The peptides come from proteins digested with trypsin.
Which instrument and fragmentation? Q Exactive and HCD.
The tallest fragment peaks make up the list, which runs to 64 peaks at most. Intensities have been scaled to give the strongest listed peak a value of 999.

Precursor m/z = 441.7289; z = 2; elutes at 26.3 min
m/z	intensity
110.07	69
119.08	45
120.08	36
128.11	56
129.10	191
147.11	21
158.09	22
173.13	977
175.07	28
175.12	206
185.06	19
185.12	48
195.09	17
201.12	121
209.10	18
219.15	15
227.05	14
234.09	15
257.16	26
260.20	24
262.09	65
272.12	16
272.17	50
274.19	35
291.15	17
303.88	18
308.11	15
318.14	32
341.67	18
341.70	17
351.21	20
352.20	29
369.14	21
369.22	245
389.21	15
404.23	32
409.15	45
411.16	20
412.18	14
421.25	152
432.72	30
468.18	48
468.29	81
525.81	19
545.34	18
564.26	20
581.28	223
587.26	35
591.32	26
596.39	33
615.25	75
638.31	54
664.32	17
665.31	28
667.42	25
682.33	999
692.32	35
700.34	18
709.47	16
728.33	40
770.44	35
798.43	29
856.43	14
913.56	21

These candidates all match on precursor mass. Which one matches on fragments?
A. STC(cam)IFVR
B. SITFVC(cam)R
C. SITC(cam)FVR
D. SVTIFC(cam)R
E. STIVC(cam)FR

C, SITC(cam)FVR.

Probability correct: 0.99
Explained peaks:
  682.33 y5
  173.13 a2
  581.28 y4
  175.12 y1
  421.25 y3
  201.12 b2
  262.09 int(TC(cam))
  409.15 int(TC(cam)F)
  120.08 immonium F
  274.19 y2
  404.23 y3-NH3
  432.72 prec-H2O++
  665.31 y5-NH3
  257.16 y2-NH3
  158.09 y1-NH3
  564.26 y4-NH3
  341.67 y5++
  664.32 y5-H2O
  291.15 y4++
  389.21 y6-H2O++
  308.11 int(C(cam)F)
  234.09 int(TC(cam)-CO)